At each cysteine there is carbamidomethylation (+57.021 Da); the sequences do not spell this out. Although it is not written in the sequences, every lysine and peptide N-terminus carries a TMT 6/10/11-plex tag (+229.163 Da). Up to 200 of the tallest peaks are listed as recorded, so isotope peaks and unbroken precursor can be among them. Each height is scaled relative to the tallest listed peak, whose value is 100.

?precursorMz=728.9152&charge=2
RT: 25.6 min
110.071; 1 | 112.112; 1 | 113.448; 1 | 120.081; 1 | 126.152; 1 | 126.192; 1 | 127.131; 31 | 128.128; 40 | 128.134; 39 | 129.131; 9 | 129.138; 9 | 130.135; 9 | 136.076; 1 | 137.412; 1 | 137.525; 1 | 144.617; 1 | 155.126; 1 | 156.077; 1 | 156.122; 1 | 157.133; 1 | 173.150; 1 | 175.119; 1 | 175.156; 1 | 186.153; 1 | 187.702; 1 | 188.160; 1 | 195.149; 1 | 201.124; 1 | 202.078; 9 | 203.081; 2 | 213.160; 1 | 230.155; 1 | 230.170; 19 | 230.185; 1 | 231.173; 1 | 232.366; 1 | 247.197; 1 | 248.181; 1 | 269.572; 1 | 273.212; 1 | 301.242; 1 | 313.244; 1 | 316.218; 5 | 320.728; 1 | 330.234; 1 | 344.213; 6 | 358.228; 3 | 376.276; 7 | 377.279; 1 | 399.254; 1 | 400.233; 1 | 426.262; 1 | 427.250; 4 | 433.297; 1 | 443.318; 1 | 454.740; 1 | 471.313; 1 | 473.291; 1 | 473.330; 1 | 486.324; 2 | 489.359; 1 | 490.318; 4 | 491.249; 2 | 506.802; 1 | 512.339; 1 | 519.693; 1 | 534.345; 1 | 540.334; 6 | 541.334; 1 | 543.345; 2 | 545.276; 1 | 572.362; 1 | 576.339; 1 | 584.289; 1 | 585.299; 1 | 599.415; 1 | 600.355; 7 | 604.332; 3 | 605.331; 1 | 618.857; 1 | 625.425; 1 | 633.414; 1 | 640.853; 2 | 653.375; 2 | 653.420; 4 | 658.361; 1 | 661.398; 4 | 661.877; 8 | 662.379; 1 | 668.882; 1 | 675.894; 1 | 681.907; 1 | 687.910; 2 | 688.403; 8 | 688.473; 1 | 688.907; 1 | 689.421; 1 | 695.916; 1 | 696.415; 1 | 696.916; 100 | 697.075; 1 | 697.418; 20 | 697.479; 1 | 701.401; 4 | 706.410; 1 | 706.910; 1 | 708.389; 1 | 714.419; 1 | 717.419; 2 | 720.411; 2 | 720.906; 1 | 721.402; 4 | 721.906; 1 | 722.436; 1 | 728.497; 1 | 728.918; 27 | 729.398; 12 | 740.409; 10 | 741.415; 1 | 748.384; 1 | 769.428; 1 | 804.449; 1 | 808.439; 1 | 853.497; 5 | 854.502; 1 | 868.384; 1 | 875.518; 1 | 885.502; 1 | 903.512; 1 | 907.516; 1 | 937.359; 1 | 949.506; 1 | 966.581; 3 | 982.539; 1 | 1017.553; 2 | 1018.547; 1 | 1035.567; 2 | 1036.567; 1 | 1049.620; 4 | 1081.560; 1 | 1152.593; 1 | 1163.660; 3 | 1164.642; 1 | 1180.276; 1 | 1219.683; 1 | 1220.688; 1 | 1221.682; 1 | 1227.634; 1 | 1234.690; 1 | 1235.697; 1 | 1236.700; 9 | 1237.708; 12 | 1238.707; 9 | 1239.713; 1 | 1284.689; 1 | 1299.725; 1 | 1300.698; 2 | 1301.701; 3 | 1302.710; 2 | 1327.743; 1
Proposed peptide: NM[+15.9949]LISYNK
Confidence: 0.99
PTMs: oxidation on M2
Intensity explained: 68%
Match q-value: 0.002
Observed mass: 1455.816 Da
Marked peaks:
parent-CH4SO++	696.916
reporter ion	128.128
reporter ion	128.134
reporter ion	127.131
parent++	728.918
parent-CH4SO++ 13C	697.418
whole tag	230.170
y(4)	740.409
reporter ion	129.138
reporter ion	129.131
reporter ion	130.135
y(1)	376.276
b(3)-CH4SO	540.334
b(1)	344.213
y(5)	853.497
a(1)	316.218
y(2)	490.318
y(5)++	427.250
y(7)-CH4SO	1049.620
b(4)-CH4SO	653.420
y(6)	966.581
b(3)	604.332
b(4)	717.419
b(2)	491.249
b(7)-CH4SO	1017.553
y(3)	653.375
a(3)	576.339
immonium Y	136.076
b(6)-CH4SO	903.512
b(5)	804.449
y(4) 13C	741.415
b(3)-CH4SO 13C	541.334
y(2)-NH3	473.291
whole tag 13C	231.173
y(5) 13C	854.502
b(7)	1081.560
y(1) 13C	377.279
b(3) 13C	605.331
b(6)-H2O	949.506
a(4)	689.421

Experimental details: This sample is of Chryseobacterium sp. P567 origin. Experimental condition: strain: WX1; material: cells; time: 24 h; medium: doxycycline degradation medium. The proteins underwent trypsin digestion. Instrument used: Orbitrap Exploris 480. Fragmentation used: HCD.